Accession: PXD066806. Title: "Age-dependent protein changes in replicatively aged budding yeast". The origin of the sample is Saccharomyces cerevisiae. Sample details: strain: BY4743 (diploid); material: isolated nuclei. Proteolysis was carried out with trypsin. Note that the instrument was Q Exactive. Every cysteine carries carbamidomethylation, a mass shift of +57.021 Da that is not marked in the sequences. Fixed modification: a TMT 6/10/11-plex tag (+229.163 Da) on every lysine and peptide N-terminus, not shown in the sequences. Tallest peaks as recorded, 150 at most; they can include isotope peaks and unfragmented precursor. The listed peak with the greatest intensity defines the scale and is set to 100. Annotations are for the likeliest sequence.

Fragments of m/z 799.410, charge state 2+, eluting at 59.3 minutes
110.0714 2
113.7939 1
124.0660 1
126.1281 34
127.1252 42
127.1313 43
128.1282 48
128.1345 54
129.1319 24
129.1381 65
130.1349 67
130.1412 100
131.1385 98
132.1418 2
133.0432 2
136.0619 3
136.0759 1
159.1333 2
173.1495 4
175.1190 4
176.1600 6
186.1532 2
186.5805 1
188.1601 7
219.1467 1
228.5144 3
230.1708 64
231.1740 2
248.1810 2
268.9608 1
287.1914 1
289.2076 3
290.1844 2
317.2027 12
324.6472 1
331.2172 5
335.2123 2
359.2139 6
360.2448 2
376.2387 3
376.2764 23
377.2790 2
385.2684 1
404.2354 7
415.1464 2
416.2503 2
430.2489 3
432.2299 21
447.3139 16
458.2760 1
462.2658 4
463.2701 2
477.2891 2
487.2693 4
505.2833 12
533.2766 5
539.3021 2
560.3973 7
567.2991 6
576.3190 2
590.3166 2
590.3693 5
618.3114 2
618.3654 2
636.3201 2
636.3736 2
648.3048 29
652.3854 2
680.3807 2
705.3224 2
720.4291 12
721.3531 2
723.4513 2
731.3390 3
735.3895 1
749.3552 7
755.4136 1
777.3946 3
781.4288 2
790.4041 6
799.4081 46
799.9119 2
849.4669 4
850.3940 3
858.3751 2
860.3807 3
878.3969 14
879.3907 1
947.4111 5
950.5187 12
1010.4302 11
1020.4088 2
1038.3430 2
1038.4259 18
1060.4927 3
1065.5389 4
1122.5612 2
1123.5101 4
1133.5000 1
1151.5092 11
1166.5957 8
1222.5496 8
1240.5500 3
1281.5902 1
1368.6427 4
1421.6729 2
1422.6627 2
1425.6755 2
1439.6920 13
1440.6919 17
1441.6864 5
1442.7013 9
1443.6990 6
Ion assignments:
  126.1281 tag reporter
  127.1252 tag reporter
  127.1313 tag reporter
  128.1282 tag reporter
  128.1345 tag reporter
  129.1319 tag reporter
  129.1381 tag reporter
  130.1349 tag reporter
  130.1412 tag reporter
  131.1385 tag reporter
  132.1418 tag reporter M+1
  133.0432 imm(C(cam))
  230.1708 cleaved tag
  231.1740 cleaved tag M+1
  289.2076 a1
  317.2027 b1
  376.2764 y1
  377.2790 y1 M+1
  404.2354 a2
  432.2299 b2
  447.3139 y2
  505.2833 a3
  533.2766 b3
  560.3973 y3
  648.3048 b4
  720.4291 y4
  721.3531 a5
  731.3390 b5-18
  749.3552 b5
  790.4041 prec-18^2
  799.4081 prec^2
  799.9119 prec^2 M+1
  849.4669 y5
  860.3807 b6-18
  878.3969 b6
  950.5187 y6
  1010.4302 a7
  1020.4088 b7-18
  1038.4259 b7
  1065.5389 y7
  1123.5101 a8
  1133.5000 b8-18
  1151.5092 b8
  1166.5957 y8
  1222.5496 b9
Matches:
- SDTDTECIAK (very high)
Molecular formula: C60[13C]8H114N14[15N]2O25S
Monoisotopic mass: 1596.8071 Da
Matched intensity: 82%
Cleavages seen: 9 of 9
Protein: Glutamine--fructose-6-phosphate aminotransferase [isomerizing] (GFA1, P14742)
Organism: Saccharomyces cerevisiae
Observed mass: 1596.805 Da
Residues whose order the peaks leave open: none